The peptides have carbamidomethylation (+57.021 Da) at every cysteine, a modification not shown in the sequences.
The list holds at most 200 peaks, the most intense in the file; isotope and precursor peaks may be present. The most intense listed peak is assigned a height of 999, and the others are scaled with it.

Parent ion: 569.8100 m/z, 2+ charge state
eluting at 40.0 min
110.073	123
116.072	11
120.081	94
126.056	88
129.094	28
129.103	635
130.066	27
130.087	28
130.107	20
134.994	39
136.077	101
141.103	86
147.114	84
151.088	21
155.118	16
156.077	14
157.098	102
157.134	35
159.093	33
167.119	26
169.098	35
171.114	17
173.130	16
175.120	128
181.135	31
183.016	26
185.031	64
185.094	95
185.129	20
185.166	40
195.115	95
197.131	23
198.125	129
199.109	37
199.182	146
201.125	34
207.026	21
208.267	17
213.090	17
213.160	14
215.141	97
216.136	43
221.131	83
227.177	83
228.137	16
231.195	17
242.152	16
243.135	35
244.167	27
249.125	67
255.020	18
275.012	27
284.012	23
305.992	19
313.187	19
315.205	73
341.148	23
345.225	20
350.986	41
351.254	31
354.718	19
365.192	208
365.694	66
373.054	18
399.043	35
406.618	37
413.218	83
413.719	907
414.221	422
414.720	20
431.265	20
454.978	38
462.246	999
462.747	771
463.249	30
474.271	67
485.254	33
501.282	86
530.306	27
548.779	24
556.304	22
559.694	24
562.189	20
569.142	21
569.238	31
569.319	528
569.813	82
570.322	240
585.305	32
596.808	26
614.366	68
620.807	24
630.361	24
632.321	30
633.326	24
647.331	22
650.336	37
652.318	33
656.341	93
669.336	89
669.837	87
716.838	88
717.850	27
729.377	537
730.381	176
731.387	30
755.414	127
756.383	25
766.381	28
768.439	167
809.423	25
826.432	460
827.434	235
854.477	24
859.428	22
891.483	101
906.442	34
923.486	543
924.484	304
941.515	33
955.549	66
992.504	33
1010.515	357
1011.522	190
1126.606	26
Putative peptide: KSPPPFFYR, confident, 99%
Mods: none
Calculated mass: 1137.5971 Da
Precursor error: +7.3 ppm
Intensity explained: 59%
Cleavages seen: 7 of 8
Organism: Homo sapiens
Observed mass: 1137.605 Da
Assigned peaks:
  120.081 immonium F
  136.077 immonium Y
  157.098 internal-SP-CO
  167.119 internal-PP-CO
  175.120 y1
  185.094 internal-SP
  195.115 internal-PP
  198.125 b2-H2O
  199.109 b2-NH3
  216.136 b2
  313.187 b3
  365.192 y5(2+)
  365.694 y5(2+) iso1
  413.719 y6(2+)
  414.221 y6(2+) iso1
  414.720 y6(2+) iso2
  462.246 y7(2+)
  462.747 y7(2+) iso1
  463.249 y7(2+) iso2
  485.254 y3
  569.813 parent(2+)
  632.321 y4
  633.326 y4 iso1
  652.318 internal-PPFFY
  729.377 y5
  730.381 y5 iso1
  731.387 y5 iso2
  826.432 y6
  827.434 y6 iso1
  923.486 y7
  924.484 y7 iso1
  992.504 y8-H2O
  1010.515 y8
  1011.522 y8 iso1

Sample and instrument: The biological source of the sample is Homo sapiens. Fragment ions were generated by HCD.